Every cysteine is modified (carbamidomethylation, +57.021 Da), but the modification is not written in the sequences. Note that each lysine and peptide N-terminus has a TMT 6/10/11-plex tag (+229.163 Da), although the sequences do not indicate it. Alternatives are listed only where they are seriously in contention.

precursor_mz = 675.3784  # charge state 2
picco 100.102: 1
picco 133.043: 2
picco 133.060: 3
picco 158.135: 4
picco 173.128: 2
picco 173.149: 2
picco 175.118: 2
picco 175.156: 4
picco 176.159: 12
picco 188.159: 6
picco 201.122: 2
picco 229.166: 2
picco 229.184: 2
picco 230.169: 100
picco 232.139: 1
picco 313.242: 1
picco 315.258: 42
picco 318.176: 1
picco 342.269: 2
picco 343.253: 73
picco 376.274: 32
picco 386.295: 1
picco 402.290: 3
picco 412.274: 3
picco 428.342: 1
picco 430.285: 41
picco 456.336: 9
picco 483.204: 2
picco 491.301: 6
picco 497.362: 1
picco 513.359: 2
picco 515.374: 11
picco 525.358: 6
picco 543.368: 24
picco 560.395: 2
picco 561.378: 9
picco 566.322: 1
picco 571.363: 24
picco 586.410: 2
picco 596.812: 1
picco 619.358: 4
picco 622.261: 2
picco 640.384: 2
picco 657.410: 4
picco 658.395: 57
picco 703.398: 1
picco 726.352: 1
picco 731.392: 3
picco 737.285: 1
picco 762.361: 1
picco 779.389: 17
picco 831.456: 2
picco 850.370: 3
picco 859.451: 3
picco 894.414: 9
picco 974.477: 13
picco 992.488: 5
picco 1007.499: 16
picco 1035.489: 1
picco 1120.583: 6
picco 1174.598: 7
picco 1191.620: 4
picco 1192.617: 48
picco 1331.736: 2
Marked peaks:
* 376.274 = y1
* 491.301 = y2
* 619.358 = y3
* 779.389 = y4
* 894.414 = y5
* 1007.499 = y6
* 343.253 = b1
* 456.336 = b2
* 571.363 = b3
* 731.392 = b4
* 859.451 = b5
* 974.477 = b6
* 762.361 = y4-NH3
* 315.258 = a1
* 428.342 = a2
* 543.368 = a3
* 703.398 = a4
* 831.456 = a5
* 133.043 = immonium C(cam)
* 230.169 = intact tag
Interpretation: ILDCQDK (prob. 99%)
Modifications: only the fixed ones
Precursor mass error: -0.3 ppm
Matched intensity: 58%
From protein: ShKT domain-containing protein (NEMVEDRAFT_v1g241766, A7RZH9)
Neutral mass: 1348.742 Da

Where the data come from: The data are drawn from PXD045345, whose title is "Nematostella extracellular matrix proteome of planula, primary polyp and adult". This sample is of Nematostella vectensis origin. Sample conditions: material: decellularized mesoglea (extracellular matrix). Digestion of the proteins employed trypsin. The experiment used Q Exactive as its mass spectrometer.